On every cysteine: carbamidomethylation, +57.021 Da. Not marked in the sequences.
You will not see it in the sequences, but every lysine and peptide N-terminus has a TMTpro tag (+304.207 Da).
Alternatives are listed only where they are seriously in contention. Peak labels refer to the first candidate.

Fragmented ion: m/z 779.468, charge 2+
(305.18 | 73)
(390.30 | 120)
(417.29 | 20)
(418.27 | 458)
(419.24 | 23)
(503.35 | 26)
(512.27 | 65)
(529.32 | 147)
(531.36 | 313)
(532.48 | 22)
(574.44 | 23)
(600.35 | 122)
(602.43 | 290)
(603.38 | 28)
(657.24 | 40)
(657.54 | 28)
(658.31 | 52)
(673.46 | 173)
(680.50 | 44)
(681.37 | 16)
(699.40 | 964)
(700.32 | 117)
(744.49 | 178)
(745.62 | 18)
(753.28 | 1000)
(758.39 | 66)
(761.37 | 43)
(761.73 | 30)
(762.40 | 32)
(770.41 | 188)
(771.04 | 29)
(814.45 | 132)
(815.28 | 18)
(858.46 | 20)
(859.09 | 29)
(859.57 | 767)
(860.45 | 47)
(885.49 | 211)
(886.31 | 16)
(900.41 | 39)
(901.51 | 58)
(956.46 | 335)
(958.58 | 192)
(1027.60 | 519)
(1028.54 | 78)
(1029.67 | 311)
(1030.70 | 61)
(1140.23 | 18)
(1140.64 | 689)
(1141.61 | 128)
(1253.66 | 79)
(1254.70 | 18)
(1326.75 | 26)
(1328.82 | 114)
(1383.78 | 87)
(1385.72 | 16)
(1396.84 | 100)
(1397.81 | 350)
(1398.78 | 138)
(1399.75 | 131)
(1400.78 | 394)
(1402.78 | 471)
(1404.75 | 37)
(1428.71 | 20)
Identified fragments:
- a1, 390.30
- y5-NH3, 512.27
- y5, 529.32
- a3, 574.44
- y6, 600.35
- b3, 602.43
- b4, 673.46
- y7, 699.40
- b5, 744.49
- y8, 814.45
- y9, 885.49
- b7, 958.58
- y12, 1140.64
- b12, 1383.78
Hits:
* LLAAADVAPSAVR | firm, 99%
PTMs: only the fixed ones
Calculated mass: 1556.9211 Da
Share of listed intensity explained: 33%
Cleavages seen: 8 of 12
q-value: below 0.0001
Species: Streptomyces formicae
Residues the ladder does not order: L2-A3, P9-V12

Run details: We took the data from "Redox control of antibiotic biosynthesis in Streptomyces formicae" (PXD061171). Sample origin: Streptomyces formicae. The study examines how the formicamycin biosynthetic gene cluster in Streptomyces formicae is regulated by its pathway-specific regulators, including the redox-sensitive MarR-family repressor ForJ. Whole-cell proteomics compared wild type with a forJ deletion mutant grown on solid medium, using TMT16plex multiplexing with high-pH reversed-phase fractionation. Sample conditions: material: whole-cell biomass; medium: SFM agar; time: 5 days growth. Proteins were cut into peptides with trypsin. Spectra from Orbitrap Eclipse, fragmentation method CID.